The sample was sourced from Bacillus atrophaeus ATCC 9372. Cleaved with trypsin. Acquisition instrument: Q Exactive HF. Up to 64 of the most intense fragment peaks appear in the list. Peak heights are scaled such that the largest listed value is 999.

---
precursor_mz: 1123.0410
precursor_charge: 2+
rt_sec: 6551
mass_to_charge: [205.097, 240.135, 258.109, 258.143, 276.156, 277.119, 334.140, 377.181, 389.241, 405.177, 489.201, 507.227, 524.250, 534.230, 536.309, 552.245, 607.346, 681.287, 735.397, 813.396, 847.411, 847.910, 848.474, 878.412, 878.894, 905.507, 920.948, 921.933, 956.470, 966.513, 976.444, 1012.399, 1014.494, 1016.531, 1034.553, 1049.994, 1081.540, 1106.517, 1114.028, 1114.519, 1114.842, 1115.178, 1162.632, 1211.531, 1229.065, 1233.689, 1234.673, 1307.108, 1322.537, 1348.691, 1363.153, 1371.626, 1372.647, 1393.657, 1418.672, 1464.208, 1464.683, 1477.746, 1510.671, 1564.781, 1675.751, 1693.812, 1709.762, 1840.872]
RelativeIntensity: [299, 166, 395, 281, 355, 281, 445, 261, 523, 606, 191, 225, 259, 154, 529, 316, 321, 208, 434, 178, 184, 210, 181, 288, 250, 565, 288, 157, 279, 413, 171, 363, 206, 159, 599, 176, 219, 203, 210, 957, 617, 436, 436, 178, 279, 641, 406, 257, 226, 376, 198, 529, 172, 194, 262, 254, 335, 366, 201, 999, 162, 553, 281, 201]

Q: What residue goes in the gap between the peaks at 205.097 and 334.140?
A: The separation is 129.043, consistent with glutamate (E) at residue mass 129.043.

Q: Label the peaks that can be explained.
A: 276.156 y2+ +EK | 389.241 y3+ +L | 536.309 y4+ +F | 607.346 y5+ +A | 735.397 y6+ +Q | 848.474 y7+ +I | 905.507 y8+ +G | 1034.553 y9+ +E | 1162.632 y10+ +K | 1233.689 y11+ +A | 1348.691 y12+ +D | 1477.746 y13+ +E | 1564.781 y14+ +S | 1693.812 y15+ +E | 847.411 y15++ | 1840.872 y16+ +F | 920.948 y16++ | 956.470 y17++ +A | 205.097 b2+ +FG | 334.140 b3+ +E | 405.177 b4+ +A | 552.245 b5+ +F | 681.287 b6+ +E | 1012.399 b9+ +SED | 1211.531 b11+ +AK | 1510.671 b14+ +EGI | 1709.762 b16+ +QA | 1049.994 b19++ +FLE | 258.143 y2-H2O+ | 1016.531 y9-H2O+ | 534.230 b5-H2O+ | 1322.537 b12-H2O+ | 976.444 b18-H2O++ | 377.181 a4+ | 524.250 a5+ | 1114.028 p-H2O++ | 1114.519 p-NH3++ | 258.109 int. GEA | 277.119 int. FE | 847.910 y15++ isotope

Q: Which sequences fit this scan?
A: FGEAFESEDAKEGIQAFLEK
How sure: 99%
Runners-up: none found

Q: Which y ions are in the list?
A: y2, y3, y4, y5, y6, y7, y8, y9, y10, y11, y12, y13, y14, y15, y16 and y17.

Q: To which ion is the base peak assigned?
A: At m/z 1564.781: y14+, corresponding to the last 14 residues (SEDAKEGIQAFLEK), charge 1+.